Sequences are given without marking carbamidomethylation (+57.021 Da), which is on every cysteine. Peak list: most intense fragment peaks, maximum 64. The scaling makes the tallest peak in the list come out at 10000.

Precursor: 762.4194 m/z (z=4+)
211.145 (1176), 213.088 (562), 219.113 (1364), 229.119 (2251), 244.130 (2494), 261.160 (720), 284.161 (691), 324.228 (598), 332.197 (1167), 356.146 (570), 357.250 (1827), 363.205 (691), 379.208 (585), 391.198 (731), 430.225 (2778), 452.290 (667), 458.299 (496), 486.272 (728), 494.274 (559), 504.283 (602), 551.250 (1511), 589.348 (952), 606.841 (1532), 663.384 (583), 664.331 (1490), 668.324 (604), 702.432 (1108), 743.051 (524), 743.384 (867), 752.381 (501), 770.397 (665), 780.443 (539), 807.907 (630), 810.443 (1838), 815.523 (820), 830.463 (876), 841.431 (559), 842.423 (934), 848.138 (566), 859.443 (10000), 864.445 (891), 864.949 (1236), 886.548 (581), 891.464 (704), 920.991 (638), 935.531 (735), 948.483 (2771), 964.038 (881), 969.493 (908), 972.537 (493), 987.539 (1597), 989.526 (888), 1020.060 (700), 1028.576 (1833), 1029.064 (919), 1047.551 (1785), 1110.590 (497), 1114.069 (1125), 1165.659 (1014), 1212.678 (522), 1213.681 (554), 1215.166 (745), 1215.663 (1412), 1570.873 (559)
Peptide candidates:
  TAAFLLPIIQ[Deamidated]HILAGGPDMVKPPAFTNGR - likely
  TAAFLLPIIQHILAGGPDMVKPPAFTNGR as its M+1 isotope - long shot
The 1 Da shift has two readings: isotope or deamidation.
Neutral mass: 3045.648 Da
Assigned peaks, taking the likeliest candidate:
  859.44 y8
  430.23 y8^2
  987.54 y9
  494.27 y9^2
  807.91 y16^2
  864.45 y17^2
  920.99 y18^2
  989.53 y19^2
  1110.59 y21^2
  1215.66 y23^2
  244.13 b3
  391.20 b4
  504.28 b5
  841.43 y8-H2O
  842.42 y8-NH3
  486.27 b5-H2O
  363.21 a4
  324.23 int LLP
  332.20 int AFL
  864.95 y17^2 iso1

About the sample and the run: The digestion used trypsin. Which fragmentation method? HCD.